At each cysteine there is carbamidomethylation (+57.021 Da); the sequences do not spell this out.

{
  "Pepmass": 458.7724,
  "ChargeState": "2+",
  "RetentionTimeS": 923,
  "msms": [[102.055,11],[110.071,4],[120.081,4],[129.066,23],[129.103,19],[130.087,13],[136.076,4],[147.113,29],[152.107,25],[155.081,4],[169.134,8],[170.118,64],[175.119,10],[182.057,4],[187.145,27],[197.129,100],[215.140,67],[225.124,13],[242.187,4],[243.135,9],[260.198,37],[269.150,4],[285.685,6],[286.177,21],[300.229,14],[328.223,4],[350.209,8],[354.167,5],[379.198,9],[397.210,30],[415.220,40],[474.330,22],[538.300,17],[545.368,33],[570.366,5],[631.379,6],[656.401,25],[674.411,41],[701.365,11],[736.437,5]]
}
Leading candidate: EIEAK(hib)IK
Confidence in the match: fair
Alternative assignments: EIEAK(hib)LK (speculative)
Interpreted peaks (first sequence): 215.140: a2, 674.411: y5, 415.220: internal-EAK(hib), 260.198: y2, 545.368: y4, 397.210: internal-EAK(hib)-H2O, 147.113: y1, 656.401: y5-H2O, 474.330: y3, 129.103: y1-H2O, 130.087: y1-NH3, 225.124: b2-H2O, 102.055: a1, 243.135: b2, 354.167: b3-H2O, 242.187: y2-H2O

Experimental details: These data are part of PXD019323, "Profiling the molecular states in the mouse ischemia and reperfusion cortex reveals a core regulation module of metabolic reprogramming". Species sampled: Mus musculus. Peptides were produced with trypsin as the protease. Fragmentation by HCD; spectra measured on Q Exactive Plus.